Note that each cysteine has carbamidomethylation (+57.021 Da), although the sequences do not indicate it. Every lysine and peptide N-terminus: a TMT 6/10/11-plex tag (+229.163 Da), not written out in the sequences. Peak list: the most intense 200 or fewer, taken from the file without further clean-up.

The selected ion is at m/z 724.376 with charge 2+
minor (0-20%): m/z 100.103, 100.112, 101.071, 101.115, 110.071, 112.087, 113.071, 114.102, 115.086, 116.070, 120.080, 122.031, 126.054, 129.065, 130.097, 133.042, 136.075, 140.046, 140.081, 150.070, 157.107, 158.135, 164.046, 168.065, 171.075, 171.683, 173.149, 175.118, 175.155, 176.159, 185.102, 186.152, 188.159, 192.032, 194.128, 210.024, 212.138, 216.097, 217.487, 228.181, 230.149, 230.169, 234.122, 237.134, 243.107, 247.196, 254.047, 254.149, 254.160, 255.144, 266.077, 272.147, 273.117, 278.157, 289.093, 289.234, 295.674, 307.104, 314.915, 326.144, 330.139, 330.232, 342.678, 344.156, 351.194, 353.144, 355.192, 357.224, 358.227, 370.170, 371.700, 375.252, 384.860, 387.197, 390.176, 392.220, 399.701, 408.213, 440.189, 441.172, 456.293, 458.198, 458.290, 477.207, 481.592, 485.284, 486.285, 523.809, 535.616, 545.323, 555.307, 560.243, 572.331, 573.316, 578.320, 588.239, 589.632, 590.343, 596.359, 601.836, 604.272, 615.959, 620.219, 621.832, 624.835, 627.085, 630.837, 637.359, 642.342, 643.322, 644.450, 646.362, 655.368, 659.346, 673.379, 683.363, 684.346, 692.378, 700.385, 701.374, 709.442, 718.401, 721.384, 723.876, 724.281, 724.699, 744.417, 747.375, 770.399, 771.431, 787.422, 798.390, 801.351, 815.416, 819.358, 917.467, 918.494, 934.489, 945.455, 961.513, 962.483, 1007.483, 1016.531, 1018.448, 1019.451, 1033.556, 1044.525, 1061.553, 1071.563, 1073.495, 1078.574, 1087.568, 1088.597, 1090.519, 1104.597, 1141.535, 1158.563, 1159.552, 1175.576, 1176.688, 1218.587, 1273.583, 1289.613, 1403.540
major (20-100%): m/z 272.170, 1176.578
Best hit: QQSQNFVDPR
Conf.: 99%
Alternatives: none found
Chemical formula: C59[13C]4H99N18[15N]O20
Monoisotopic mass: 1446.7418 Da
Explained intensity: 87%
Cleavages seen: 9 of 9
Source protein: RNA helicase (NEMVEDRAFT_v1g235676, A7SM49)
Position in protein: 52-61
Organism: Nematostella vectensis
Peak labels: 101.071 Q immonium, 112.087 R-NH3 immonium, 120.080 F immonium, 157.107 y1-H2O, 175.118 y1, 216.097 QS internal, 230.169 tag ion, 243.107 QN internal, 254.160 y2-H2O, 255.144 y2-NH3, 272.170 y2, 326.144 QSQ-H2O internal, 330.139 SQN internal, 330.232 a1, 344.156 QSQ internal, 358.227 b1, 370.170 y3-NH3, 387.197 y3, 390.176 QNF internal, 458.198 QSQN internal, 458.290 a2, 477.207 SQNF internal, 486.285 b2, 545.323 a3, 555.307 b3-H2O, 573.316 b3, 673.379 a4, 683.363 b4-H2O, 684.346 b4-NH3, 701.374 b4, 747.375 y6, 787.422 a5, 798.390 b5-NH3, 815.416 b5, 934.489 a6, 945.455 b6-NH3, 962.483 b6, 1033.556 a7, 1044.525 b7-NH3, 1061.553 b7, 1073.495 y9-NH3, 1090.519 y9, 1158.563 b8-H2O, 1159.552 b8-NH3, 1176.578 b8

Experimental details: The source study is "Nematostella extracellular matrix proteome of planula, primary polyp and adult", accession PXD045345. The sample under study is from Nematostella vectensis. The sample: material: decellularized mesoglea (extracellular matrix). Digestion was done with trypsin. The instrument used was Q Exactive.